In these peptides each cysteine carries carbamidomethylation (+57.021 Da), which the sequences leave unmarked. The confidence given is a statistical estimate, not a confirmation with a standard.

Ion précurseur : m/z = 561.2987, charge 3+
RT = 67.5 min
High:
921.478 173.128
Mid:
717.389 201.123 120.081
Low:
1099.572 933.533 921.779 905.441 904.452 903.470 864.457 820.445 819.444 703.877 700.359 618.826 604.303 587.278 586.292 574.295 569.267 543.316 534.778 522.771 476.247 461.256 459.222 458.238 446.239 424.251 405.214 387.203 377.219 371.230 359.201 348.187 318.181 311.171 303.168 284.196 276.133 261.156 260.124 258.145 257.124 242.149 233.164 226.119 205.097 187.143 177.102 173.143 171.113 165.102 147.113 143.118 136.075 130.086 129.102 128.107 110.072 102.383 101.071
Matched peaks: 147.113 [y(1) +K] | 618.826 [y(10)^2] | 703.877 [y(12)^2 +AV] | 276.133 [b(2) +FQ] | 446.239 [b(4) +AV] | 129.102 [y(1)-H2O] | 130.086 [y(1)-NH3] | 101.071 [imm. Q] | 110.072 [imm. H] | 120.081 [imm. F]
What it could be:
1. FQAVHEFQNLHALK 0.80
2. FQAVHEFQNLHAIK 0.10
Leucine and isoleucine cannot be told apart here.
Apparently also in the isolation window: SLGFLQQSNK (2+, m/z 561.30): 201.123 [b(2)] | 258.145 [b(3)] | 261.156 [y(2)] | 348.187 [y(3)] | 405.214 [b(4)] | 476.247 [y(4)] | 604.303 [y(5)] | 717.389 [y(6)] | 864.457 [y(7)] | 921.478 [y(8)]

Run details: Digestion protease: trypsin. For these spectra the fragmentation method was HCD.